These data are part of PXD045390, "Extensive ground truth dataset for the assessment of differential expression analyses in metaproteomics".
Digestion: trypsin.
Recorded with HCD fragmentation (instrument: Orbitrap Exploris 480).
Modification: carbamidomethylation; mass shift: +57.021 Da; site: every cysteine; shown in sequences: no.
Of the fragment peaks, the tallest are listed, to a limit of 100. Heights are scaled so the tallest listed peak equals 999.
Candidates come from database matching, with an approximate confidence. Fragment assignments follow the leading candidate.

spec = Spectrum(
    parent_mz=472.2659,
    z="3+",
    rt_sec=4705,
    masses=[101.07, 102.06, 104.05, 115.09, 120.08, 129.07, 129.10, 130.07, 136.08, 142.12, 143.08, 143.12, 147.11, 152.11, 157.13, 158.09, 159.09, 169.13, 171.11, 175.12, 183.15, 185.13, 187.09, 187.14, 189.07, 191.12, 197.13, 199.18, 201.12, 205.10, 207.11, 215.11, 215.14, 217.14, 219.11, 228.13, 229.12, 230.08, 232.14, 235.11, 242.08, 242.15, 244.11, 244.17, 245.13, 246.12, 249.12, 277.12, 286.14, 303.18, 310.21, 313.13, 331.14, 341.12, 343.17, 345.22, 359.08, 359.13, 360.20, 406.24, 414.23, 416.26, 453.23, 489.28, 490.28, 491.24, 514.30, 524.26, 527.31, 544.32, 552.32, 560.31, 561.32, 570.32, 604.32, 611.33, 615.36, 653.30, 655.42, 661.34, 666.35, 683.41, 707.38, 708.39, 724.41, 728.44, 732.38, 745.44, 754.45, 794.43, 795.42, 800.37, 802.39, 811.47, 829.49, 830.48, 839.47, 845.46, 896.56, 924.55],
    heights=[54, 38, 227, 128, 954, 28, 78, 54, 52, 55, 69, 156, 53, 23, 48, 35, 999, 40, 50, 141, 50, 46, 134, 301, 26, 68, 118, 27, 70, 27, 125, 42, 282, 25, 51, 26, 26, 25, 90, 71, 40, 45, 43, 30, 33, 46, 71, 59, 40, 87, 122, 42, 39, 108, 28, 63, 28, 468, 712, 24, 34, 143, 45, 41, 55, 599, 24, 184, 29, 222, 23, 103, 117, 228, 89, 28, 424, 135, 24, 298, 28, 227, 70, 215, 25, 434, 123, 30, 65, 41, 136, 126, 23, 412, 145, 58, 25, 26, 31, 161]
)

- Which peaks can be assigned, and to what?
  175.12,y1 +R
232.14,y2 +G
303.18,y3 +A
360.20,y4 +G
491.24,y5 +M
246.12,y5²⁺
604.32,y6 +L
661.34,y7 +G
732.38,y8 +A
845.46,y9 +I
414.23,b4
570.32,b6 +VG
683.41,b7 +I
754.45,b8 +A
811.47,b9 +G
406.24,b9²⁺
924.55,b10 +L
158.09,y1-NH3
215.11,y2-NH3
343.17,y4-NH3
552.32,b6-H2O
896.56,a10
242.15,internal GIA
286.14,internal GEV
102.06,Imm-E
104.05,Imm-M

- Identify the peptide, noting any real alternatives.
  {"KGEVVGIAGLMGAGR": "99%"}
Looks chimeric with: LTLAQALGR (2+, m/z 471.79): b2 215.14, y3 345.22, y4 416.26, y5 544.32, y6 615.36, y7 728.44, y8 829.49